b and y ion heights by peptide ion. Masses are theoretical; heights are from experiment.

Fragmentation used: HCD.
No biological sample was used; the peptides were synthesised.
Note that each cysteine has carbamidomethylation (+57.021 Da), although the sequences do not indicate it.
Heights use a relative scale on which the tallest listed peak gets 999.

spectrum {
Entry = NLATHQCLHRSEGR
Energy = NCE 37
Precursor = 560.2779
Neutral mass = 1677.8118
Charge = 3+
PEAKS
175.119 Th / 90 y1
228.134 Th / 284 b2
232.140 Th / 271 y2
299.171 Th / 101 b3
371.191 Th / 37 y6^2
448.215 Th / 112 y4
507.749 Th / 171 y8^2
571.778 Th / 404 y9^2
640.307 Th / 446 y10^2
690.831 Th / 597 y11^2
724.347 Th / 67 b12^2
726.350 Th / 999 y12^2
741.375 Th / 30 y6
782.892 Th / 87 y13^2
}

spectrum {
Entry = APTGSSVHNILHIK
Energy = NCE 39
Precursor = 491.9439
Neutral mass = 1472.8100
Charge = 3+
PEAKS
147.113 Th / 999 y1
169.097 Th / 505 b2
260.197 Th / 537 y2
270.145 Th / 71 b3
397.256 Th / 457 y3
414.198 Th / 95 b5
426.204 Th / 47 b9^2
437.767 Th / 357 y7^2
487.301 Th / 76 y8^2
510.340 Th / 235 y4
530.817 Th / 112 y9^2
574.333 Th / 80 y10^2
602.844 Th / 272 y11^2
623.424 Th / 120 y5
653.367 Th / 335 y12^2
664.359 Th / 68 b13^2
737.467 Th / 401 y6
874.526 Th / 312 y7
}

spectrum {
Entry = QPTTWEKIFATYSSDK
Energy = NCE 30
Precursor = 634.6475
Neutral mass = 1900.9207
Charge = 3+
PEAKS
147.113 Th / 225 y1
226.119 Th / 105 b2
262.140 Th / 108 y2
349.172 Th / 197 y3
436.204 Th / 394 y4
580.303 Th / 21 y10^2
599.267 Th / 430 y5
644.825 Th / 89 y11^2
700.315 Th / 625 y6
737.864 Th / 122 y12^2
771.352 Th / 853 y7
788.388 Th / 73 y13^2
838.912 Th / 38 y14^2
918.420 Th / 999 y8
1031.504 Th / 245 y9
}

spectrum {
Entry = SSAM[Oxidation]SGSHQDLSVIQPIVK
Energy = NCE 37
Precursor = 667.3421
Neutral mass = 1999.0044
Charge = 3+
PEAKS
147.113 Th / 259 y1
175.071 Th / 242 b2
246.108 Th / 128 b3
246.181 Th / 392 y2
349.234 Th / 21 y6^2
359.265 Th / 54 y3
381.148 Th / 32 b8^2
393.144 Th / 46 b4
456.318 Th / 999 y4
502.691 Th / 36 b10^2
559.233 Th / 30 b11^2
584.377 Th / 103 y5
688.898 Th / 60 y12^2
697.461 Th / 237 y6
796.529 Th / 87 y7
804.441 Th / 62 y15^2
877.959 Th / 25 y16^2
883.561 Th / 190 y8
996.645 Th / 54 y9
1004.374 Th / 43 b10
1239.731 Th / 25 y11
1303.558 Th / 25 b13
}

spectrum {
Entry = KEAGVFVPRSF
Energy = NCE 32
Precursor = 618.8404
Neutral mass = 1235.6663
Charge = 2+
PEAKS
166.086 Th / 21 y1
253.118 Th / 15 y2
258.145 Th / 104 b2
329.182 Th / 112 b3
386.203 Th / 31 b4
409.219 Th / 13 y3
485.272 Th / 123 b5
492.785 Th / 26 b9^2
506.272 Th / 400 y4
536.301 Th / 16 b10^2
605.341 Th / 219 y5
632.340 Th / 46 b6
731.409 Th / 67 b7
752.409 Th / 702 y6
851.477 Th / 133 y7
908.499 Th / 438 y8
979.536 Th / 999 y9
1108.579 Th / 576 y10
}

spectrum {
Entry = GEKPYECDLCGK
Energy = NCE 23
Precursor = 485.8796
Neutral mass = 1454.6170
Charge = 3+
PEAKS
147.113 Th / 90 y1
187.071 Th / 331 b2
204.134 Th / 145 y2
239.128 Th / 21 y4^2
288.145 Th / 18 b5^2
296.642 Th / 30 y5^2
315.166 Th / 25 b3
352.666 Th / 300 b6^2
364.165 Th / 314 y3
376.657 Th / 386 y6^2
412.219 Th / 22 b4
432.681 Th / 108 b7^2
441.178 Th / 86 y7^2
477.249 Th / 509 y4
490.195 Th / 81 b8^2
546.737 Th / 29 b9^2
571.236 Th / 278 y9^2
575.282 Th / 274 b5
592.276 Th / 630 y5
635.284 Th / 999 y10^2
704.325 Th / 267 b6
752.307 Th / 481 y6
864.356 Th / 39 b7
881.349 Th / 35 y7
979.383 Th / 48 b8
}

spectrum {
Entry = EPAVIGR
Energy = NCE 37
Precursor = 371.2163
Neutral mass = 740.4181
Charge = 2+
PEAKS
175.119 Th / 474 y1
222.650 Th / 4 y4^2
227.103 Th / 5 b2
232.140 Th / 641 y2
306.695 Th / 11 y6^2
345.224 Th / 999 y3
444.293 Th / 361 y4
515.330 Th / 773 y5
612.383 Th / 25 y6
}

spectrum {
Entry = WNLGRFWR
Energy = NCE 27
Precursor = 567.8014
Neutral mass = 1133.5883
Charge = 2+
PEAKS
175.119 Th / 999 y1
301.130 Th / 616 b2
361.198 Th / 213 y2
414.214 Th / 62 b3
417.740 Th / 228 y6^2
474.762 Th / 184 y7^2
508.267 Th / 279 y3
627.336 Th / 182 b5
774.405 Th / 175 b6
834.473 Th / 107 y6
960.484 Th / 876 b7
}

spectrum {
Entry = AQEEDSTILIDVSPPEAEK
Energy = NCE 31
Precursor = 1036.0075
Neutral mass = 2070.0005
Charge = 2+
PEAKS
147.113 Th / 18 y1
200.103 Th / 163 b2
276.155 Th / 19 y2
329.146 Th / 84 b3
347.193 Th / 54 y3
476.235 Th / 15 y4
573.215 Th / 50 b5
573.288 Th / 93 y5
660.247 Th / 18 b6
670.341 Th / 999 y6
757.373 Th / 329 y7
761.295 Th / 32 b7
856.441 Th / 110 y8
874.379 Th / 33 b8
971.468 Th / 258 y9
987.463 Th / 20 b9
1084.552 Th / 169 y10
1100.547 Th / 6 b10
1197.636 Th / 229 y11
1310.720 Th / 59 y12
1411.768 Th / 37 y13
1498.800 Th / 30 y14
1595.780 Th / 4 b15
1613.827 Th / 20 y15
1742.870 Th / 8 y16
1871.912 Th / 8 y17
}

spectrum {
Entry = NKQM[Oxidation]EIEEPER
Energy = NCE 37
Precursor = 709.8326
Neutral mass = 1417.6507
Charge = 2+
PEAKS
175.119 Th / 469 y1
243.145 Th / 412 b2
304.162 Th / 29 y2
371.204 Th / 271 b3
401.214 Th / 999 y3
518.239 Th / 27 b4
530.257 Th / 529 y4
588.764 Th / 11 y9^2
647.282 Th / 26 b5
652.811 Th / 92 y10^2
659.299 Th / 557 y5
760.366 Th / 19 b6
772.384 Th / 543 y6
889.408 Th / 13 b7
901.426 Th / 531 y7
1018.451 Th / 24 b8
1048.462 Th / 253 y8
1176.520 Th / 166 y9
}

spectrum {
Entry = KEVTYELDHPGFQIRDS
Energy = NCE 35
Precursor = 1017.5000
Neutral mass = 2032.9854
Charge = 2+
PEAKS
258.145 Th / 133 b2
357.213 Th / 159 b3
377.178 Th / 53 y3
458.261 Th / 60 b4
490.262 Th / 60 y4
528.765 Th / 23 y9^2
586.278 Th / 21 y10^2
618.321 Th / 84 y5
621.324 Th / 62 b5
750.367 Th / 70 b6
765.389 Th / 52 y6
788.873 Th / 24 y13^2
822.410 Th / 138 y7
839.397 Th / 72 y14^2
863.451 Th / 49 b7
888.931 Th / 63 y15^2
907.465 Th / 27 b15^2
919.463 Th / 999 y8
953.453 Th / 47 y16^2
964.979 Th / 29 b16^2
978.478 Th / 114 b8
1056.522 Th / 780 y9
1115.537 Th / 101 b9
1171.549 Th / 128 y10
1284.633 Th / 133 y11
1413.676 Th / 76 y12
1576.739 Th / 22 y13
}